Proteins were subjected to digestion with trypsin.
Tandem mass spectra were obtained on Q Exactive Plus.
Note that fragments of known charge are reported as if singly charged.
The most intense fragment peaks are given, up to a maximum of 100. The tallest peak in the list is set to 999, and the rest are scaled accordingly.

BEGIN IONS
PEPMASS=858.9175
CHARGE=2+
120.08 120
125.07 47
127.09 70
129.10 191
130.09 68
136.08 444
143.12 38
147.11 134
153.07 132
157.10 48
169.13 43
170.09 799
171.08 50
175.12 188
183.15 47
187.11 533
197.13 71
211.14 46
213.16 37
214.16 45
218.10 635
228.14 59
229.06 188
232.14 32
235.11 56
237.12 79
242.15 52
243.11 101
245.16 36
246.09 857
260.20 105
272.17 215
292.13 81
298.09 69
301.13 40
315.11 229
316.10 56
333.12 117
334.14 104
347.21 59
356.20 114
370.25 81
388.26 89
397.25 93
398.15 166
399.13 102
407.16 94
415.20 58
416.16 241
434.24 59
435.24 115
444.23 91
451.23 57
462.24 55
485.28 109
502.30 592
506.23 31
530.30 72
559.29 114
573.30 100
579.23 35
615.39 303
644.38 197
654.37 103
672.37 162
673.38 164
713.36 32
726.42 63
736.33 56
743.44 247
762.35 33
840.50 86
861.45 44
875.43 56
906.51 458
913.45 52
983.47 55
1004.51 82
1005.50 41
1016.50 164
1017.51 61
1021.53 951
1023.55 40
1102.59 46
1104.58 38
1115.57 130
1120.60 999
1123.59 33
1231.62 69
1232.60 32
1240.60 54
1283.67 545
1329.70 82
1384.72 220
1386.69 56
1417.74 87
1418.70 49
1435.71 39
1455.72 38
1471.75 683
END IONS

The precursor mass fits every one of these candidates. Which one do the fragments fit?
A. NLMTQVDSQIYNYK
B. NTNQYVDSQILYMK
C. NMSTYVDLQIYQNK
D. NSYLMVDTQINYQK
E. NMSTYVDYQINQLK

E

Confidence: secure
Assignments: 129.10 [y1-H2O]; 130.09 [y1-NH3]; 136.08 [Y immonium]; 147.11 [y1]; 214.16 [int(QI-CO)]; 218.10 [a2]; 228.14 [int(IN)]; 229.06 [b2-NH3]; 242.15 [int(QI)]; 243.11 [int(NQ)]; 246.09 [b2]; 260.20 [y2]; 292.13 [int(YQ)]; 315.11 [b3-H2O]; 316.10 [b3-NH3]; 333.12 [b3]; 356.20 [int(QIN)]; 370.25 [y3-H2O]; 388.26 [y3]; 407.16 [int(DYQ)]; 416.16 [b4-H2O]; 485.28 [y4-NH3]; 502.30 [y4]; 506.23 [int(VDYQ)]; 579.23 [b5-H2O]; 615.39 [y5]; 726.42 [y6-NH3]; 743.44 [y6]; 906.51 [y7]; 1004.51 [y8-NH3]; 1021.53 [y8]; 1102.59 [y9-H2O]; 1120.60 [y9]; 1283.67 [y10]; 1384.72 [y11]; 1471.75 [y12]